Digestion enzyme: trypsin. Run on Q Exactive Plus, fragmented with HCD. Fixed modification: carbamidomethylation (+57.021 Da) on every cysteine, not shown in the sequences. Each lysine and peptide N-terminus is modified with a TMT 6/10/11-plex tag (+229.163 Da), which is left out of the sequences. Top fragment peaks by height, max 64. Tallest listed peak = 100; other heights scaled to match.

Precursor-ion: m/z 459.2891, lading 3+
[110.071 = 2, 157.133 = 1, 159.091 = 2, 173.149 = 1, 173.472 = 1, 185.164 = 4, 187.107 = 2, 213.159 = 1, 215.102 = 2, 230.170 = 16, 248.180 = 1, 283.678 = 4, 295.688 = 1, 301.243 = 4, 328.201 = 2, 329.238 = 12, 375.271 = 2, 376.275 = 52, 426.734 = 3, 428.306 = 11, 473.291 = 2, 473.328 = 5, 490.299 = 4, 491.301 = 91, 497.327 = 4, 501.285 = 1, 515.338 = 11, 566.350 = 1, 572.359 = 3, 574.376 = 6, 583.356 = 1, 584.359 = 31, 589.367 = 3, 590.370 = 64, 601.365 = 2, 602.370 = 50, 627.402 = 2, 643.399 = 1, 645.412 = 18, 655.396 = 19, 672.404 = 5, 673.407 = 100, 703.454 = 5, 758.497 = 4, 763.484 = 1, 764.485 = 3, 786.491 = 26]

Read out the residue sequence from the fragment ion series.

The precursor at m/z 459.2891, charge 3+, has a neutral mass of 1374.845 Da.

y ions in order from the C-terminus, measured from water plus a proton (19.018):
y1 376.275: +357.257 = K(+229.16)
y2 491.301: +115.026 = D
y3 590.370: +99.069 = V
y4 703.454: +113.084 = L/I
From the end of the y ladder to the whole peptide (MH+): 672.40 = an unread stretch

b series | from N-terminus | start H+ (1.007):
b1 329.238: +328.231 = V with the terminal +229.16
b2 428.306: +99.068 = V
b3 515.338: +87.032 = S
b4 602.370: +87.032 = S
b5 673.407: +71.037 = A
b6 786.491: +113.084 = L/I
Step from the last b ion to MH+ less water: 571.35 = an unread stretch

The peptide that matches is VVSSAIVDK, with a calculated mass of 1374.849 Da. These steps cannot tell L from I.

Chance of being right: 99%
Peaks accounted for: 185.164 -> int IV-CO | 187.107 -> int VS | 213.159 -> int IV | 215.102 -> int VD | 230.170 -> intact tag | 295.688 -> y3 2+ | 301.243 -> a1 | 329.238 -> b1 | 376.275 -> y1 | 428.306 -> b2 | 473.291 -> y2-H2O | 491.301 -> y2 | 497.327 -> b3-H2O | 515.338 -> b3 | 572.359 -> y3-H2O | 574.376 -> a4 | 584.359 -> b4-H2O | 590.370 -> y3 | 602.370 -> b4 | 645.412 -> a5 | 655.396 -> b5-H2O | 673.407 -> b5 | 703.454 -> y4 | 758.497 -> a6 | 786.491 -> b6